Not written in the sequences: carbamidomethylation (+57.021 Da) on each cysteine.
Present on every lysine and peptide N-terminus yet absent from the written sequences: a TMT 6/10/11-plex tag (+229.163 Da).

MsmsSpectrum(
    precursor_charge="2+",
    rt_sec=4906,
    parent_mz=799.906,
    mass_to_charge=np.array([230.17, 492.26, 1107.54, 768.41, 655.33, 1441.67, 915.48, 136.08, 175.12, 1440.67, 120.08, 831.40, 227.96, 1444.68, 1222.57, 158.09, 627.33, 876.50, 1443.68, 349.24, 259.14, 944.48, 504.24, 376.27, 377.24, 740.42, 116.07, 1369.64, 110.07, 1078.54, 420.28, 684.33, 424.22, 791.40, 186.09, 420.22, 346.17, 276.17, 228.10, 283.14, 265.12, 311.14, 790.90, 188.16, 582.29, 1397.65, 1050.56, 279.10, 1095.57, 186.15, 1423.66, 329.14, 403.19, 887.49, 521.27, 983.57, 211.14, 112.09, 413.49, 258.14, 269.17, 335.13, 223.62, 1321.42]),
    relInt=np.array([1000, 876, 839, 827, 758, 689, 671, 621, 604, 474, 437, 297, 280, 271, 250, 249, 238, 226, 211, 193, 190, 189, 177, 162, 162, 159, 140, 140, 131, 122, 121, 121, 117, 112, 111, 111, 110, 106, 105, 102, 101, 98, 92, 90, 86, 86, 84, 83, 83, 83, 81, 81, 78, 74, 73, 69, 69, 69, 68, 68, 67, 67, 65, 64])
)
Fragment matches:
112.09  Imm-R-NH3
120.08  Imm-F
136.08  Imm-Y
158.09  y1-NH3
175.12  y1
230.17  whole tag
259.14  y2-NH3
265.12  YT internal
276.17  y2
279.10  DY internal
283.14  FY-CO internal
311.14  FY internal
346.17  y3-NH3
349.24  a1
377.24  b1
403.19  y4-NH3
420.22  y4
424.22  YIF internal
492.26  b2
504.24  y5-NH3
521.27  y5
627.33  a3
655.33  b3
684.33  y6
740.42  a4
768.41  b4
790.90  prec-H2O++
791.40  prec-H2O++ iso1
831.40  y7
887.49  a5
915.48  b5
944.48  y8
1078.54  b6
1107.54  y9
1222.57  y10
Best candidate: FDYIFYTGSTR
Certainty: secure
Molecular formula: C73[13C]4H108N15[15N]O21
Backbone bonds with an ion: 9 of 10
Precursor neutral mass: 1597.797 Da

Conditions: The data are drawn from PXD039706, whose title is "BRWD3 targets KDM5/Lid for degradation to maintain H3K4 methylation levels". Source species: Drosophila melanogaster. Experimental condition: material: embryos; time: 18-24 h after egg laying; extract: anti-HA immunoprecipitation; mixed conditions: BRWD3-HA IP and Oregon-R control IP, 3 replicates each. The protein sample was treated with trypsin for digestion. Acquisition details: instrument Orbitrap Fusion, fragmentation HCD.